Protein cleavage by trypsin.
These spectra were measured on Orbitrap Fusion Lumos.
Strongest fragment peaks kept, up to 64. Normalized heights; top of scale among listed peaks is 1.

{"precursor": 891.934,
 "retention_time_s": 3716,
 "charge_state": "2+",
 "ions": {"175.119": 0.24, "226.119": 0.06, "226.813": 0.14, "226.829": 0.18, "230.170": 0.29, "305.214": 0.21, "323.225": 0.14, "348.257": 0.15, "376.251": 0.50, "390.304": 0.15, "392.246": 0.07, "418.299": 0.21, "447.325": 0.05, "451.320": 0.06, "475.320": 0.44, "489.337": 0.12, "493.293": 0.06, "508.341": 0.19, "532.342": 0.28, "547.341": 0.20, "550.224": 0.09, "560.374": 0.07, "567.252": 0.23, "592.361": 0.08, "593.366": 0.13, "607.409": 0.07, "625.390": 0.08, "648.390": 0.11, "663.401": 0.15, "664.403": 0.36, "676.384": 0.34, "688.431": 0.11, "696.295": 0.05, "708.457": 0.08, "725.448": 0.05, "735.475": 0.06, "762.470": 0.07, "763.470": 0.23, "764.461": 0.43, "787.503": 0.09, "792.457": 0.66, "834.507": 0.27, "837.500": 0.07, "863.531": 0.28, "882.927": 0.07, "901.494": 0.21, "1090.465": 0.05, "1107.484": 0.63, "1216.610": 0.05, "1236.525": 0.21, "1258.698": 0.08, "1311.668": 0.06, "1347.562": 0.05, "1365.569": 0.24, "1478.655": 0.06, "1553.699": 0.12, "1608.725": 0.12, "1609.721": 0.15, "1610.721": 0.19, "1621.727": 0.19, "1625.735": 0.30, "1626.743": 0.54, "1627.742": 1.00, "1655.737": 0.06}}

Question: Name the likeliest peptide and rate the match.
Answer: [TMTpro]-IEEPQWENYDR
Confidence: confident, 99%

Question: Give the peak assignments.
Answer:
* 175.12 = y_1
* 305.21 = whole tag
* 390.30 = a_1
* 418.30 = b_1
* 547.34 = b_2
* 550.22 = y_4-NH3
* 567.25 = y_4
* 648.39 = a_3
* 676.38 = b_3
* 696.30 = y_5
* 882.93 = parent-H2O^2
* 901.49 = b_5
* 1090.47 = y_8-NH3
* 1107.48 = y_8
* 1216.61 = b_7
* 1236.53 = y_9
* 1347.56 = y_10-H2O
* 1365.57 = y_10

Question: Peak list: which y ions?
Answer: y1, y4, y5, y8, y9 and y10.